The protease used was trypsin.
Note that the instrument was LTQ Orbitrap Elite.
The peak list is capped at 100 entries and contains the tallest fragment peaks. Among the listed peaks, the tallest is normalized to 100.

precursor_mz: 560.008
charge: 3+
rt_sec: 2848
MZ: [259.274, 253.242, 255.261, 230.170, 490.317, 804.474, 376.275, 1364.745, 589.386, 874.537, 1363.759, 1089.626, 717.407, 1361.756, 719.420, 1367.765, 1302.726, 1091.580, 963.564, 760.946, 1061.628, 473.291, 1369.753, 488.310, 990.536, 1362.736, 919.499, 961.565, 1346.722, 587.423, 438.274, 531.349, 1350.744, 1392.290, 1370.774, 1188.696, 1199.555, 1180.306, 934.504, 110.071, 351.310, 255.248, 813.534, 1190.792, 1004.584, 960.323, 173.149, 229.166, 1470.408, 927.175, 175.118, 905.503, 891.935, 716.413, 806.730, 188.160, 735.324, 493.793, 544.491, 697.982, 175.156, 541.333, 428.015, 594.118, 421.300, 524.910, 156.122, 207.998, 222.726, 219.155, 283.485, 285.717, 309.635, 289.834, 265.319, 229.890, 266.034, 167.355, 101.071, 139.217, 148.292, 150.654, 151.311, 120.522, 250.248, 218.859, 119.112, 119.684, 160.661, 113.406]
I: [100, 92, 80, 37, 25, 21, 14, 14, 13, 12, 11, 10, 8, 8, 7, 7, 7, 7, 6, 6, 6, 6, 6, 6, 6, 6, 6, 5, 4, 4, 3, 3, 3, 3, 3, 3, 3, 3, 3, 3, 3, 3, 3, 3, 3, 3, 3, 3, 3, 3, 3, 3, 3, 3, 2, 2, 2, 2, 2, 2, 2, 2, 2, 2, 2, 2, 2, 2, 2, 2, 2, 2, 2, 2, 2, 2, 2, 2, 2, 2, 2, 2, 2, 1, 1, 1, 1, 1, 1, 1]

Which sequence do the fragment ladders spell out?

Precursor m/z 560.008 at 3+ works out to 1677.002 Da neutral mass.

y ladder, starting at 19.018 for water plus a proton, read from the C-terminus:
y1 376.275: +357.257 = K(+229.16)
y2 490.317: +114.042 = N
y3 589.386: +99.069 = V
y5 804.474: +215.088 = a gap that fits N + T, or Q + S (order open)
y6 919.499: +115.025 = D
y7 990.536: +71.037 = A
y8 1091.580: +101.044 = T
Remainder from the last y ion to MH+: 586.43 = K(+229.16) with the terminal +229.16

The b ions, taken from the N-terminus, build up from a proton (1.007):
b1 587.423: +586.416 = K(+229.16) with the terminal +229.16
b(n) 874.537: +287.114 = a gap that fits T + W (order open)
b(n) 961.565: +87.028 = S
b(n) 1089.626: +128.061 = Q
b(n) 1188.696: +99.070 = V
b(n) 1302.726: +114.030 = N
The whole peptide (MH+ - H2O) lies 357.27 above the last b ion, matching K(+229.16)

The peptide [TMT6plex]-K[TMT6plex]TADSQVNK[TMT6plex] is the match, with a theoretical mass of 1677.003 Da.

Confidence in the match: confident
Peak labels:
| m/z | ion |
|---|---|
| 230.170 | whole tag |
| 490.317 | y2 |
| 804.474 | y5 |
| 376.275 | y1 |
| 589.386 | y3 |
| 874.537 | b4 |
| 1089.626 | b6 |
| 1302.726 | b8 |
| 1091.580 | y8 |
| 1061.628 | a6 |
| 473.291 | y2-NH3 |
| 990.536 | y7 |
| 919.499 | y6 |
| 961.565 | b5 |
| 587.423 | b1 |
| 1188.696 | b7 |
| 101.071 | Q immonium |